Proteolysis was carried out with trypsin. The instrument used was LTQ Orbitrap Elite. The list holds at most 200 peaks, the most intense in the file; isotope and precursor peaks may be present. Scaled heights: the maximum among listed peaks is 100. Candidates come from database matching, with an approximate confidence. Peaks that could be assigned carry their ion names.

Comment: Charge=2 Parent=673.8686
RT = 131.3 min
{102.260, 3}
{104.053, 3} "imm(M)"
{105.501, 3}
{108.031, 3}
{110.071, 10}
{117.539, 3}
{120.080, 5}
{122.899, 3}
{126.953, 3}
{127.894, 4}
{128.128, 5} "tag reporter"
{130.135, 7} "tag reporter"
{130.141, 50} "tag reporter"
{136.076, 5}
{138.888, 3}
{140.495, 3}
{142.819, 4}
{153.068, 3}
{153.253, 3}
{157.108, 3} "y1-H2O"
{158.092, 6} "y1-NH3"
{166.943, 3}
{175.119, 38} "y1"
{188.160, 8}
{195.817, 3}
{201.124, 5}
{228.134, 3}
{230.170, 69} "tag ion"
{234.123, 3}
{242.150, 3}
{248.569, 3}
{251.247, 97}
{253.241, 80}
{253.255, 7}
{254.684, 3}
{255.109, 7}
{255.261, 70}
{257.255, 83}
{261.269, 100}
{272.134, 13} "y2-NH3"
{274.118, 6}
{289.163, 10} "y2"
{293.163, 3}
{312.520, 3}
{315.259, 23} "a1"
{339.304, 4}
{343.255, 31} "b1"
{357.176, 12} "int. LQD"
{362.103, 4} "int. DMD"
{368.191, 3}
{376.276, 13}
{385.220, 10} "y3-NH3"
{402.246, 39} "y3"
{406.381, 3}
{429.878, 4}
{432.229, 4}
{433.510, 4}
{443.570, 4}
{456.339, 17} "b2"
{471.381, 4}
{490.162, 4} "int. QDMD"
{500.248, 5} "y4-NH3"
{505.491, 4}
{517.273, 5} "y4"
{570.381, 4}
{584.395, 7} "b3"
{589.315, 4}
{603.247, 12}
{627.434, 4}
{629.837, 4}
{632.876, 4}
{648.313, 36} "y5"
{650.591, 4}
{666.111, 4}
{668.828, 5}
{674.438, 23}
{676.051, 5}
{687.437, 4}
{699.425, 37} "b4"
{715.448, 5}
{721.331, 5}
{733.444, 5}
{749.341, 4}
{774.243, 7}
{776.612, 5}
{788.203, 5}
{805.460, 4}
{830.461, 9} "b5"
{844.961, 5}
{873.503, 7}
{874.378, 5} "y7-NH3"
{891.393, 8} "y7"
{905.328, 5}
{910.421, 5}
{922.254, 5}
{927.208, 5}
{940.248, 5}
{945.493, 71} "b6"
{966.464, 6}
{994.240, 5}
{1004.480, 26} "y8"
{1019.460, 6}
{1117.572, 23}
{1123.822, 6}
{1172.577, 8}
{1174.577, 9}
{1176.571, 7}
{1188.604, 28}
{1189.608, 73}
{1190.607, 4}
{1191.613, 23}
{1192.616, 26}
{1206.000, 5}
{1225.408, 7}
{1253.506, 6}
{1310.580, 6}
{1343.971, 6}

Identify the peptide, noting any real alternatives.
  (+229.16)-LLQDMDINR	almost certain